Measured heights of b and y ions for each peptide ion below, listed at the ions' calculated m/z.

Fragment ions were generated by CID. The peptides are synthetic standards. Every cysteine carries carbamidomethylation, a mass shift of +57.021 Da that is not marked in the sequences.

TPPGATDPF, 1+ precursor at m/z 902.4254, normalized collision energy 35
263.139 1 y2
296.160 1 b3
353.182 1 b4
378.166 2 y3
424.219 16 b5
479.214 1 y4
525.267 7 b6
550.251 1 y5
607.272 1 y6
640.294 100 b7
704.325 53 y7
737.346 5 b8
801.378 13 y8

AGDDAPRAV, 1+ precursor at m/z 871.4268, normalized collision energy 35
345.224 2 y3
359.120 1 b4
430.157 1 b5
442.277 10 y4
513.314 100 y5
527.210 1 b6
628.341 60 y6
683.311 9 b7
743.368 4 y7
754.348 3 b8
800.390 1 y8

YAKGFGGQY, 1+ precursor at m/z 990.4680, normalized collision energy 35
310.140 2 y2
363.203 1 b3
367.161 3 y3
420.224 6 b4
424.183 2 y4
567.293 27 b5
571.251 5 y5
624.314 16 b6
628.273 29 y6
681.336 17 b7
756.367 100 y7
809.394 73 b8
827.405 17 y8

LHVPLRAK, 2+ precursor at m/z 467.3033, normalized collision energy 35
147.113 1 y1
218.150 1 y2
224.139 1 b4++
244.171 1 y4++
251.150 55 b2
292.698 1 y5++
342.232 1 y6++
350.219 73 b3
358.732 1 b6++
374.251 1 y3
394.250 1 b7++
410.761 13 y7++
487.335 1 y4
560.355 1 b5
584.388 100 y5
683.456 59 y6
716.457 1 b6
787.494 1 b7
820.515 1 y7

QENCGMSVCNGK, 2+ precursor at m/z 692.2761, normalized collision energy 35
204.134 1 y2
258.108 11 b2
318.177 13 y3
372.151 13 b3
398.178 2 y7++
478.208 87 y4
506.704 13 y9++
532.182 8 b4
563.726 9 y10++
577.276 32 y5
589.203 2 b5
628.247 71 y11++
664.308 100 y6
720.244 9 b6
795.349 19 y7
807.276 4 b7
852.370 47 y8
906.344 8 b8
1012.401 12 y9
1066.375 5 b9
1126.444 23 y10
1180.418 4 b10
1237.439 5 b11
1255.486 3 y11

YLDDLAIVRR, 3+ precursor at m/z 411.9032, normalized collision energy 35
166.114 1 y2++
175.119 1 y1
215.648 1 y3++
272.190 2 y4++
277.155 30 b2
307.708 5 y5++
331.220 1 y2
364.250 28 y6++
392.182 3 b3
430.288 1 y3
507.209 2 b4
530.295 1 b9++
535.819 100 y9++
543.373 1 y4
614.410 1 y5
620.293 1 b5
691.330 1 b6
804.414 1 b7
842.521 1 y7
903.482 1 b8

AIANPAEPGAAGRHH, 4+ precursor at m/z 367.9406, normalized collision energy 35
156.077 2 y1
169.424 1 y4+++
185.128 6 b2
216.782 1 y6+++
225.122 1 y3++
253.633 1 y4++
268.140 38 y8+++
293.136 1 y2
311.155 2 y9+++
324.670 1 y6++
353.181 2 y7++
370.208 2 b4
401.707 100 y8++
405.199 1 y12+++
428.878 16 y13+++
438.562 1 b14+++
449.237 1 y3
466.228 95 y9++
466.573 95 y14+++
467.261 21 b5
501.747 2 y10++
506.258 1 y4
538.298 7 b6
550.273 6 y11++
577.295 1 y5
588.810 1 b13++
607.295 1 y12++
648.332 1 y6
667.341 5 b7
705.354 1 y7
802.407 1 y8
821.415 1 b9

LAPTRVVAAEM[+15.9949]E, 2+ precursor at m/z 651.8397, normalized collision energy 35
185.128 1 b2
282.181 1 b3
295.096 17 y2
369.237 1 b7++
383.229 1 b4
404.756 1 b8++
424.138 16 y3
440.274 1 b9++
495.176 19 y4
504.795 3 b10++
511.253 2 y9++
539.330 3 b5
559.779 100 y10++
566.213 41 y5
578.313 18 b11++
595.298 5 y11++
638.398 6 b6
665.281 5 y6
737.467 51 b7
764.349 2 y7
808.504 28 b8
879.541 39 b9
920.451 1 y8
1008.584 25 b10
1021.498 1 y9
1118.551 5 y10
1155.619 2 b11
1189.588 1 y11